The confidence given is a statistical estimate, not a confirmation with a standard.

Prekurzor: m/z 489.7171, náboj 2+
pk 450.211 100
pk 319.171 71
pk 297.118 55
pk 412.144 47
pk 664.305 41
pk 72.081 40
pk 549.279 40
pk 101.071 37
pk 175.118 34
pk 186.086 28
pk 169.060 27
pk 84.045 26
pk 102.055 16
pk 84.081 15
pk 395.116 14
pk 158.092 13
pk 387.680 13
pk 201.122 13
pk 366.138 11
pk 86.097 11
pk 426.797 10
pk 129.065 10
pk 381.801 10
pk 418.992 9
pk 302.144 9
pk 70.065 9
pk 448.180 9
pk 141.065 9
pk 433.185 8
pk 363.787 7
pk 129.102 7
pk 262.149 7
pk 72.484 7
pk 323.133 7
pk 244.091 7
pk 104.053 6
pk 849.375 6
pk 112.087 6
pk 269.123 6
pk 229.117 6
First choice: EGQDVMGSR (0.99)
Modified residues: none; Monoisotopic mass: 977.4236 Da; Protein match: Protein RecA (recA, A0A0K2GE94); Protein positions: 235-243; Precursor neutral mass: 977.420 Da; Order not fixed by the main ion series: E1-Q3
What each peak is:
pk 450.211 100 = y4
pk 319.171 71 = y3
pk 297.118 55 = b3-H2O
pk 412.144 47 = b4-H2O
pk 664.305 41 = y6
pk 72.081 40 = imm(V)
pk 549.279 40 = y5
pk 101.071 37 = imm(Q)
pk 175.118 34 = y1
pk 186.086 28 = GQ internal
pk 169.060 27 = b2-H2O
pk 84.045 26 = imm(E-H2O)
pk 102.055 16 = a1
pk 84.081 15 = n/a
pk 395.116 14 = n/a
pk 158.092 13 = y1-NH3
pk 387.680 13 = y7-H2O++
pk 201.122 13 = n/a
pk 366.138 11 = n/a
pk 86.097 11 = n/a
pk 426.797 10 = n/a
pk 129.065 10 = n/a
pk 381.801 10 = n/a
pk 418.992 9 = n/a
pk 302.144 9 = y3-NH3
pk 70.065 9 = n/a
pk 448.180 9 = n/a
pk 141.065 9 = n/a
pk 433.185 8 = y4-NH3
pk 363.787 7 = n/a
pk 129.102 7 = n/a
pk 262.149 7 = y2
pk 72.484 7 = n/a
pk 323.133 7 = n/a
pk 244.091 7 = QD internal
pk 104.053 6 = imm(M)
pk 849.375 6 = n/a
pk 112.087 6 = imm(R-NH3)
pk 269.123 6 = n/a
pk 229.117 6 = n/a

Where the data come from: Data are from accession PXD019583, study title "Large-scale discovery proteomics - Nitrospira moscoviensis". The biological material was derived from Nitrospira moscoviensis. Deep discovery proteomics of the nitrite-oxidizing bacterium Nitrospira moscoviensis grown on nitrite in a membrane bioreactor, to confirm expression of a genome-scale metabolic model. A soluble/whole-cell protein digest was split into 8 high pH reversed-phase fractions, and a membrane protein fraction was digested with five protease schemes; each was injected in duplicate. The sample: run type: fraction series; strain: M-1; genome: NZ_CP011801.1; material: cells; medium: NOB mineral salts medium with nitrite; setting: membrane bioreactor, steady state; extract: soluble protein fraction, high pH reversed-phase fractionated; fraction: high pH fraction 1. Proteins were proteolysed with trypsin. For these measurements the instrument was Q Exactive.